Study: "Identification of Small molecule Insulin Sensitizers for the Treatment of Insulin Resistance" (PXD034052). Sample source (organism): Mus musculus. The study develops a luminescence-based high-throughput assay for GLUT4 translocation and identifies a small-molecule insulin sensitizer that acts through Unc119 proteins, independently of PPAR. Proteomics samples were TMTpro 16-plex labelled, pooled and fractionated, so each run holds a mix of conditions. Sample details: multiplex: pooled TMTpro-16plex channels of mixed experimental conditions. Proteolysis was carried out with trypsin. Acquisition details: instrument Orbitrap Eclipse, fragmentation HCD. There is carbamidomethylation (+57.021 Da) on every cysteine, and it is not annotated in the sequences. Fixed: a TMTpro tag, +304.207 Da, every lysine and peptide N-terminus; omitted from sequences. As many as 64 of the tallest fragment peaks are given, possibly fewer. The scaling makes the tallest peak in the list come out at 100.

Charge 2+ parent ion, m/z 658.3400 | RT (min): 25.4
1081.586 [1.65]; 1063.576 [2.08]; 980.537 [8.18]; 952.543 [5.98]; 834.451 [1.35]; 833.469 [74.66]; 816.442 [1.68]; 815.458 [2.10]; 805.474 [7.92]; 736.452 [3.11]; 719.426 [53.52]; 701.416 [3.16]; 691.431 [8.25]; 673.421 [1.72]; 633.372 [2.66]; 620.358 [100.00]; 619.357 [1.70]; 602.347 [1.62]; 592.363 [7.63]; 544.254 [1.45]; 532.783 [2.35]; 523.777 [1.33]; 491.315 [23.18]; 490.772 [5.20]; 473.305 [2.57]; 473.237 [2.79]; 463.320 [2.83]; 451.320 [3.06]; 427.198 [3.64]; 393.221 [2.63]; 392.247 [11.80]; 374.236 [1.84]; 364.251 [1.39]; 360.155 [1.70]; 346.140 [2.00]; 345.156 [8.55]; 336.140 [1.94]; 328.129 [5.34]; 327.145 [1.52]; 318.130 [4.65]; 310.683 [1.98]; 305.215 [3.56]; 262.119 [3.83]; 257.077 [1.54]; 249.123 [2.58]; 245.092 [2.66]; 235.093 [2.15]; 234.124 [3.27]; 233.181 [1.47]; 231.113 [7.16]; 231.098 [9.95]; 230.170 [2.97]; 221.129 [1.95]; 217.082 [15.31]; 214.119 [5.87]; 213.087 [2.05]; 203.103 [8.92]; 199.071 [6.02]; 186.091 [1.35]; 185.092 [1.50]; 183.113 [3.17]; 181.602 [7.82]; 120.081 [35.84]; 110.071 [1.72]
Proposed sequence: SVEVNFTES - almost certain, 99%
Chemical formula: C51[13C]7H91N11[15N]2O21
Calculated mass: 1314.6628 Da
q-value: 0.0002
Source protein: Programmed cell death protein 10 (Pdcd10, Q8VE70)
Location: 71-79
Species: Mus musculus
Specificity: one end was not made by the enzyme
Residues the ladder does not order: E8-S9
Fragment matches:
1081.586 [1.65] (b7); 1063.576 [2.08] (b7-H2O); 980.537 [8.18] (b6); 952.543 [5.98] (a6); 834.451 [1.35] (unassigned); 833.469 [74.66] (b5); 816.442 [1.68] (b5-NH3); 815.458 [2.10] (b5-H2O); 805.474 [7.92] (a5); 736.452 [3.11] (unassigned); 719.426 [53.52] (b4); 701.416 [3.16] (b4-H2O); 691.431 [8.25] (a4); 673.421 [1.72] (unassigned); 633.372 [2.66] (unassigned); 620.358 [100.00] (b3); 619.357 [1.70] (unassigned); 602.347 [1.62] (b3-H2O); 592.363 [7.63] (a3); 544.254 [1.45] (unassigned); 532.783 [2.35] (unassigned); 523.777 [1.33] (unassigned); 491.315 [23.18] (b2); 490.772 [5.20] (unassigned); 473.305 [2.57] (b2-H2O); 473.237 [2.79] (unassigned); 463.320 [2.83] (a2); 451.320 [3.06] (unassigned); 427.198 [3.64] (unassigned); 393.221 [2.63] (unassigned); 392.247 [11.80] (b1); 374.236 [1.84] (unassigned); 364.251 [1.39] (a1); 360.155 [1.70] (unassigned); 346.140 [2.00] (unassigned); 345.156 [8.55] (unassigned); 336.140 [1.94] (y3); 328.129 [5.34] (unassigned); 327.145 [1.52] (unassigned); 318.130 [4.65] (y3-H2O); 310.683 [1.98] (unassigned); 305.215 [3.56] (whole tag); 262.119 [3.83] (internal-NF); 257.077 [1.54] (unassigned); 249.123 [2.58] (internal-FT); 245.092 [2.66] (unassigned); 235.093 [2.15] (y2); 234.124 [3.27] (internal-NF-CO); 233.181 [1.47] (unassigned); 231.113 [7.16] (internal-FT-H2O); 231.098 [9.95] (internal-TE); 230.170 [2.97] (unassigned); 221.129 [1.95] (internal-FT-CO); 217.082 [15.31] (y2-H2O); 214.119 [5.87] (internal-VN); 213.087 [2.05] (internal-TE-H2O); 203.103 [8.92] (internal-TE-CO); 199.071 [6.02] (unassigned); 186.091 [1.35] (unassigned); 185.092 [1.50] (unassigned); 183.113 [3.17] (unassigned); 181.602 [7.82] (unassigned); 120.081 [35.84] (immonium F); 110.071 [1.72] (unassigned)